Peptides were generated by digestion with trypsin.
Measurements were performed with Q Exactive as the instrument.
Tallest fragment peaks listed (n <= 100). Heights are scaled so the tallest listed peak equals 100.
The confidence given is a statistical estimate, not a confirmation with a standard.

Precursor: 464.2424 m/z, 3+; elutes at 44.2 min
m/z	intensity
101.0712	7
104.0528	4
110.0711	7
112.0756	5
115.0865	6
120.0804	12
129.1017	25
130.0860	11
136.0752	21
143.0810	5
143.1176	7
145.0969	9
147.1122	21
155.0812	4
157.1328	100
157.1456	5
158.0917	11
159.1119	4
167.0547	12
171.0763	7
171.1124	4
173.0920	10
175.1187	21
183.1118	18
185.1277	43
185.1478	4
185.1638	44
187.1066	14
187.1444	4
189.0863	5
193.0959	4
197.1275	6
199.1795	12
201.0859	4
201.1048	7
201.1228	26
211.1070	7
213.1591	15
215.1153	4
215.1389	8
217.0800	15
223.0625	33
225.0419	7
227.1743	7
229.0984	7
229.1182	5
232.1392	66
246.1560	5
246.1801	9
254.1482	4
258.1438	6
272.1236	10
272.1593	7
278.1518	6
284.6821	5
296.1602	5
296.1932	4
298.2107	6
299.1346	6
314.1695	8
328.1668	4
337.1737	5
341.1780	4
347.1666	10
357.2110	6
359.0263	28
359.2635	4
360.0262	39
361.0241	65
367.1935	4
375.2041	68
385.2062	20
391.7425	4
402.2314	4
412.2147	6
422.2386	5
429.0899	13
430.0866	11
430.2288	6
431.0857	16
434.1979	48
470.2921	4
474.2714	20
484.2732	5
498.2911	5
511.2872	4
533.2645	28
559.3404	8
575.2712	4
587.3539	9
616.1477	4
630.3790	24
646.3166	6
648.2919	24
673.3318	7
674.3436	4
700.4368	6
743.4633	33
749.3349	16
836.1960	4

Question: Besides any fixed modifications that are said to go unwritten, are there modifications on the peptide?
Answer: Modifications to report: none.

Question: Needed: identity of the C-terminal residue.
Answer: Arginine (R)

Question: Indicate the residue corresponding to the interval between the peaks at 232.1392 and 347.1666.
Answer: Observed difference: 115.0274. Matching residue: aspartate (D). Residue mass: 115.0269.

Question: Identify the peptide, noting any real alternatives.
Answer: LVTASGITDVSDGR
ID confidence: 99%

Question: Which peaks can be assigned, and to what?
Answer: y2 at 232.1392; y4 at 434.1979; a2 at 185.1638; y5 at 533.2645; y6 at 648.2919; y1 at 175.1187; y7 at 749.3349; b2 at 213.1591; y1-NH3 at 158.0917; y3 at 347.1666; int(VTA) at 272.1593; int(SGI) at 258.1438; b3-H2O at 296.1932; b6-H2O at 511.2872; int(VTA-H2O) at 254.1482; y2-NH3 at 215.1153
Apparently also in the isolation window: AILAAEIVK (2+), giving y1 at 147.1122; b2 at 185.1277; y2 at 246.1801; b3 at 298.2107; y3 at 359.2635; y5 at 559.3404; y6 at 630.3790; y7 at 743.4633